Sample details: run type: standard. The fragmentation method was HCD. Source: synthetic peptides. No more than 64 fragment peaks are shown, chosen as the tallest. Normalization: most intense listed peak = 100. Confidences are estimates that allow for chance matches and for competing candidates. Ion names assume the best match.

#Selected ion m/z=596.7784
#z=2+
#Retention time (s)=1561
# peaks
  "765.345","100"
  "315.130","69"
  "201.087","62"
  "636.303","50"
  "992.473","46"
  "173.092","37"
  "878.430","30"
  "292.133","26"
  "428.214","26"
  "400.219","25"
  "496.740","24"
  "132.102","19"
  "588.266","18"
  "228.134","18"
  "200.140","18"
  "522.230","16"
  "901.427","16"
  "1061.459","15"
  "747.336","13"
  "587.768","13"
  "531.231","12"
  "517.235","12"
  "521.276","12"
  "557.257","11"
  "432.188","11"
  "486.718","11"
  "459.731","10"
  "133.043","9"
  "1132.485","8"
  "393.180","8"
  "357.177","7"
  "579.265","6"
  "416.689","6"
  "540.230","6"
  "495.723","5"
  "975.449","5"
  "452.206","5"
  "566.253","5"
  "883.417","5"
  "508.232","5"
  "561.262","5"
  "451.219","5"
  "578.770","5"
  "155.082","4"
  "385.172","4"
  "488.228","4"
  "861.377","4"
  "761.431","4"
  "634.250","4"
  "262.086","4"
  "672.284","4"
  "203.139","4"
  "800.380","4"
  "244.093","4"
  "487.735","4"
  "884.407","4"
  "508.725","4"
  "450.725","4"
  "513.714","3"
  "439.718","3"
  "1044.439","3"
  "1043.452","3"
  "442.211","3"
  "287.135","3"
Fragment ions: 132.10 y_1, 133.04 imm. C(cam), 173.09 a_2, 200.14 internal NL-28, 201.09 b_2, 228.13 internal NL, 244.09 internal EN, 262.09 internal TC(cam), 287.14 a_3, 292.13 y_2, 315.13 b_3, 357.18 internal ENL, 393.18 y_3, 400.22 a_4, 428.21 b_4, 439.72 y_7^2+, 442.21 b_8-18^2+, 451.22 b_8^2+, 487.74 y_8-18^2+, 488.23 y_8-17^2+, 496.74 y_8^2+, 521.28 y_4, 522.23 b_9-18^2+, 531.23 b_9^2+, 540.23 b_5-17, 557.26 b_5, 561.26 y_9^2+, 588.27 p-17^2+, 636.30 y_5, 672.28 b_6, 747.34 y_6-18, 765.35 y_6, 800.38 b_7, 878.43 y_7, 883.42 b_8-18, 884.41 b_8-17, 901.43 b_8, 975.45 y_8-17, 992.47 y_8, 1043.45 b_9-18, 1044.44 b_9-17, 1061.46 b_9
ID: AENLEDKTC(cam)I 0.99
Elemental formula: C48H81N13O20S; Mass error: -1.6 ppm; Intensity explained: 85%; Cleavages seen: 9 of 9; Residues whose order the peaks leave open: none